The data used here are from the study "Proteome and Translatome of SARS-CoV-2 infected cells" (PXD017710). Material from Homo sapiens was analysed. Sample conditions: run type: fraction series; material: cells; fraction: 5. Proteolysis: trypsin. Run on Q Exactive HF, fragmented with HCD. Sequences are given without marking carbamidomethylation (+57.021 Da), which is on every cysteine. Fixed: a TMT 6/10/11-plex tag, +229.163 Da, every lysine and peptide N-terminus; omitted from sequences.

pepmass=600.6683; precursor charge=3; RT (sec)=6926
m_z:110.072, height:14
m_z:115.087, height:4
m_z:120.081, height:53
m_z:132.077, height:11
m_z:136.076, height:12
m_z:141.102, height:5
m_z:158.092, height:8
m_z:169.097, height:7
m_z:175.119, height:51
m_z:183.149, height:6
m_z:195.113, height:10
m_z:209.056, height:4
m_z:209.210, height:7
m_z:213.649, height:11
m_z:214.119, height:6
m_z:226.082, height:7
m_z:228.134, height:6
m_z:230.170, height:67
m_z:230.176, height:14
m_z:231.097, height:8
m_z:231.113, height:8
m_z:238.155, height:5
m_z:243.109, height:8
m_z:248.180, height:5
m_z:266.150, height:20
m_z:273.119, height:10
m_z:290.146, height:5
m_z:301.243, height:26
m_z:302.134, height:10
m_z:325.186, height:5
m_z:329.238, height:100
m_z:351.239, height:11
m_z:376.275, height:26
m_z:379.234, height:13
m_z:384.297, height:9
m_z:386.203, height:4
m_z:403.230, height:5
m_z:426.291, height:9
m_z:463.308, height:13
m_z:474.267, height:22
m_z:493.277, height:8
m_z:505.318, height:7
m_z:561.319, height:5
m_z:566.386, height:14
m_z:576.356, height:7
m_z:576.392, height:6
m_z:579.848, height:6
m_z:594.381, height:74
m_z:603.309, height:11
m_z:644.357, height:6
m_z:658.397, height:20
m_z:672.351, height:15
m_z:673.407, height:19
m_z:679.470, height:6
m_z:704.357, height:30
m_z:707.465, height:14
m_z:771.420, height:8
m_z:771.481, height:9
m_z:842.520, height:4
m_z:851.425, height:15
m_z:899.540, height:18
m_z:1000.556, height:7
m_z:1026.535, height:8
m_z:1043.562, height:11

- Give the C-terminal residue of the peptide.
  R, arginine.

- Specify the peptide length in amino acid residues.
  It has 14 residues.

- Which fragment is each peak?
  y1 = 175.119, y2 = 290.146, y3 = 403.230, y4 = 474.267, y5 = 603.309, y6 = 704.357, y7 = 851.425, b1 = 329.238, b2 = 426.291, b4 = 594.381, b5 = 707.465, y1-17 = 158.092, y2-17 = 273.119, y3-17 = 386.203, a1 = 301.243, a4 = 566.386, a5 = 679.470, internal PA-28 = 141.102, internal PA = 169.097, internal PP = 195.113, internal IN = 228.134, internal TQ[+0.9840] = 231.097, internal NQ = 243.109, internal PPA = 266.150, internal TQ[+0.9840]A = 302.134, internal PPAI = 379.234, internal PPAIN = 493.277, immonium F = 120.081, intact tag = 230.170

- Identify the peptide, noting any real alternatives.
  VPPAINQFTQ[+0.9840]ALDR
Probability: 99%

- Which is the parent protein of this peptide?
  Large ribosomal subunit protein eL8 (RPL7A, P62424), residues 76 to 89.

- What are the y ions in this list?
  y1, y2, y3, y4, y5, y6 and y7.

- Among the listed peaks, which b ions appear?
  b1, b2, b4 and b5.